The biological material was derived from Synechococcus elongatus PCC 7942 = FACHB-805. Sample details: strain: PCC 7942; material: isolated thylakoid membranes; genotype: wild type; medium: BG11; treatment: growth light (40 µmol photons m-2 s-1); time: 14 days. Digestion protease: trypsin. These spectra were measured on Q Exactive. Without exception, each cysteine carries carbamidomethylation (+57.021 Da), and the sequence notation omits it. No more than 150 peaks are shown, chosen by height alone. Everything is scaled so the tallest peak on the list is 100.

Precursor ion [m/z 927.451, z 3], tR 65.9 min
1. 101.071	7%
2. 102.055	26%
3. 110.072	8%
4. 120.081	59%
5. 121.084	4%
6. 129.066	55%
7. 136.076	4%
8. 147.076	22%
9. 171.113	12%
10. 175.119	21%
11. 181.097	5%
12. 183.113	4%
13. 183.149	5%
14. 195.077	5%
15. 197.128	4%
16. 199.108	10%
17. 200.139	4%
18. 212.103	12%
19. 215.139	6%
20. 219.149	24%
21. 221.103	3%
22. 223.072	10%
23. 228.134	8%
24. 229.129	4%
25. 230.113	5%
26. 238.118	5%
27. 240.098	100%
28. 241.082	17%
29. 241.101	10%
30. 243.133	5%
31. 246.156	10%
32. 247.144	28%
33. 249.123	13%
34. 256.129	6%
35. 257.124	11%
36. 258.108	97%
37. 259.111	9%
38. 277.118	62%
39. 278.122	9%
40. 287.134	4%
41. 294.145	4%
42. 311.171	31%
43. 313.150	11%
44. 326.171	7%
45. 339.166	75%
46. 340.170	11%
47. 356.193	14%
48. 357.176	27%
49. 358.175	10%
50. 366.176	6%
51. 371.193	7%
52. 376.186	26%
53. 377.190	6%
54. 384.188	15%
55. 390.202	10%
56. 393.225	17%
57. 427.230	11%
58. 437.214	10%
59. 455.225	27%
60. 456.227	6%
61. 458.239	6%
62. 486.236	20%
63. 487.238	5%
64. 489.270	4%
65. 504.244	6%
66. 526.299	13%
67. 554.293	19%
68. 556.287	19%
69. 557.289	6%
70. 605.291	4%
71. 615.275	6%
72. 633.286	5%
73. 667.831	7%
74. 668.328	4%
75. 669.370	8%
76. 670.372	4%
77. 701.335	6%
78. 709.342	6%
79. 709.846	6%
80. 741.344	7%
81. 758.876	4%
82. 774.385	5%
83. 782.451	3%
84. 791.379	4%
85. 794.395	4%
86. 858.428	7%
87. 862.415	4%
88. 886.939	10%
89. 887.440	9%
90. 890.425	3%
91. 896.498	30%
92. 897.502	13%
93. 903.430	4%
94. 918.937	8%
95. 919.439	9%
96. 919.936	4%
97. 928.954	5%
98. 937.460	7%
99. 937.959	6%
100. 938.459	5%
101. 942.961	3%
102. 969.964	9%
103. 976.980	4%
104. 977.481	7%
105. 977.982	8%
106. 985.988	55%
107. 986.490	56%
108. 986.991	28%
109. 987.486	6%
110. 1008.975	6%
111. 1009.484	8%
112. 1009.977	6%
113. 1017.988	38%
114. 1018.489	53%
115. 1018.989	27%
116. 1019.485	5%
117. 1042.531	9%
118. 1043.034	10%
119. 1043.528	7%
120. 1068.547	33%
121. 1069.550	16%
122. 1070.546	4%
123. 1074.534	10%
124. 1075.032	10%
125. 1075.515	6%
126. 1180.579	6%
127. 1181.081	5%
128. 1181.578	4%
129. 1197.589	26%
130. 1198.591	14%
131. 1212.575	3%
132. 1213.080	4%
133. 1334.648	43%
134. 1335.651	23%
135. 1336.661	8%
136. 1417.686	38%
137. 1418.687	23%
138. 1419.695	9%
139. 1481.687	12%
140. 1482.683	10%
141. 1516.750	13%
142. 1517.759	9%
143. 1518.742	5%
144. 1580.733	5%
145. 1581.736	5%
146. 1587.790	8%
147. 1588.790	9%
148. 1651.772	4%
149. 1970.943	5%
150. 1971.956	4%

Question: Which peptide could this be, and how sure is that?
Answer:
1. EQVFELPTGGAAVM(+15.99)HEGDNLLYFAR [secure]

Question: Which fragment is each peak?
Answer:
mz,ion
101.071,immonium Q
102.055,a1
110.072,immonium H
120.081,immonium F
121.084,immonium F isotope
129.066,internal-GA
136.076,immonium Y
171.113,internal-AV
175.119,y1
181.097,internal-PT-H2O
199.108,internal-PT
200.139,internal-QV-CO
215.139,internal-EL-CO
219.149,internal-VF-CO
228.134,internal-QV
229.129,y2-NH3
230.113,a2
238.118,internal-PTG-H2O
240.098,b2-H2O
241.082,b2-NH3
241.101,b2-H2O isotope
243.133,internal-EL
246.156,y2
247.144,internal-VF
249.123,internal-FE-CO
256.129,internal-PTG
257.124,internal-GGAA
258.108,b2
259.111,b2 isotope
277.118,internal-FE
278.122,internal-FE isotope
287.134,internal-TGGA
313.150,internal-PTGG
339.166,b3-H2O
340.170,b3-H2O isotope
357.176,b3
358.175,internal-VFE-H2O
376.186,internal-VFE
377.190,internal-VFE isotope
384.188,internal-PTGGA
390.202,internal-FEL
393.225,y3
455.225,internal-PTGGAA
456.227,internal-PTGGAA isotope
486.236,b4-H2O
487.238,b4-H2O isotope
489.270,internal-VFEL
504.244,b4
556.287,y4
557.289,y4 isotope
605.291,a5
615.275,b5-H2O
633.286,b5
667.831,y11^2
668.328,y11^2 isotope
669.370,y5
670.372,y5 isotope
709.342,y12-CH4SO^2
709.846,y12-CH4SO^2 isotope
741.344,y12^2
782.451,y6
858.428,y16-CH4SO^2
886.939,y17-CH4SO^2
887.440,y17-CH4SO^2 isotope
890.425,y16^2
896.498,y7
897.502,y7 isotope
918.937,y17^2
919.439,y17^2 isotope
919.936,y17^2 2nd isotope
985.988,y19-CH4SO^2
986.490,y19-CH4SO^2 isotope
986.991,y19-CH4SO^2 2nd isotope
987.486,y19-CH4SO^2 3rd isotope
1008.975,y19-H2O^2
1009.484,y19-NH3^2
1009.977,y19-NH3^2 isotope
1017.988,y19^2
1018.489,y19^2 isotope
1018.989,y19^2 2nd isotope
1019.485,y19^2 3rd isotope
1042.531,y20-CH4SO^2
1043.034,y20-CH4SO^2 isotope
1043.528,y20-CH4SO^2 2nd isotope
1068.547,y9
1069.550,y9 isotope
1070.546,y9 2nd isotope
1074.534,y20^2
1075.032,y20^2 isotope
1180.579,y22-CH4SO^2
1181.081,y22-CH4SO^2 isotope
1181.578,y22-CH4SO^2 2nd isotope
1197.589,y10
1198.591,y10 isotope
1212.575,y22^2
1213.080,y22^2 isotope
1334.648,y11
1335.651,y11 isotope
1336.661,y11 2nd isotope
1417.686,y12-CH4SO
1418.687,y12-CH4SO isotope
1419.695,y12-CH4SO 2nd isotope
1481.687,y12
1482.683,y12 isotope
1516.750,y13-CH4SO
1517.759,y13-CH4SO isotope
1587.790,y14-CH4SO
1588.790,y14-CH4SO isotope

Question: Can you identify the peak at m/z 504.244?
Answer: m/z 504.244 is b4: the first 4 residues (EQVF), charge 1+.

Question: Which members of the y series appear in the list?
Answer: y1, y2, y3, y4, y5, y6, y7, y9, y10, y11, y12, y16, y17, y19, y20 and y22.

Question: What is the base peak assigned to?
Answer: The peak at m/z 240.098 belongs to b2-H2O, i.e. the first 2 residues (EQ), charge 1+ after loss of water.